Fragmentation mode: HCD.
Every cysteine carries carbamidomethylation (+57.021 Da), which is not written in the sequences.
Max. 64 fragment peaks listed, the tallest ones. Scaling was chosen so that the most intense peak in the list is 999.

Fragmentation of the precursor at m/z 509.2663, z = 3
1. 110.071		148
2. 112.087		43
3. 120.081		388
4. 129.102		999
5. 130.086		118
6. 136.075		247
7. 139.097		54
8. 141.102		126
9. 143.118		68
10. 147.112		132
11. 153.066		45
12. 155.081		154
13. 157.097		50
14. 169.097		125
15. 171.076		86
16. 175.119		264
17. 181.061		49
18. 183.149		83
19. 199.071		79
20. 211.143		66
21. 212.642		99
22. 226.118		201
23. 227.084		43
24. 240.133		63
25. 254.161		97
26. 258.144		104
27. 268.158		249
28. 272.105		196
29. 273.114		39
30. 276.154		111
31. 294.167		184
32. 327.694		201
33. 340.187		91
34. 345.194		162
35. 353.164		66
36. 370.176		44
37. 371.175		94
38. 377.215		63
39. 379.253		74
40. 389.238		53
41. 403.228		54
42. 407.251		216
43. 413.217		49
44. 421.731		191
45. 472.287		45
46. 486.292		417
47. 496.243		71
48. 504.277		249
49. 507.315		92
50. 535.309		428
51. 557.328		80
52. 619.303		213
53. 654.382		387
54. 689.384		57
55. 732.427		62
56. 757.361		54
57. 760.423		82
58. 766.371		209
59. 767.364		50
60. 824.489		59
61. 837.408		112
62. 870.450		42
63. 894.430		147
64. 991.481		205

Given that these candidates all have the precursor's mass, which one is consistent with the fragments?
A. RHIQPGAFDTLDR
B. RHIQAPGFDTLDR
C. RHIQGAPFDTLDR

A, that is, RHIQPGAFDTLDR. Matches (b and y ions) = 16 for A, 12 for B and 12 for C.

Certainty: near certain, 99%
Fragment assignments:
mz,ion
110.071,imm. H
112.087,imm. R-17
120.081,imm. F
155.081,int PG
175.119,y1
226.118,int QP
268.158,b4(2+)
276.154,b2-18
294.167,b2
345.194,b6(2+)
379.253,a3
389.238,b3-18
403.228,y3
407.251,b3
496.243,y9(2+)
504.277,y4
507.315,a4
535.309,b4
619.303,y5
689.384,b6
732.427,a7
760.423,b7
766.371,y6
837.408,y7
894.430,y8
991.481,y9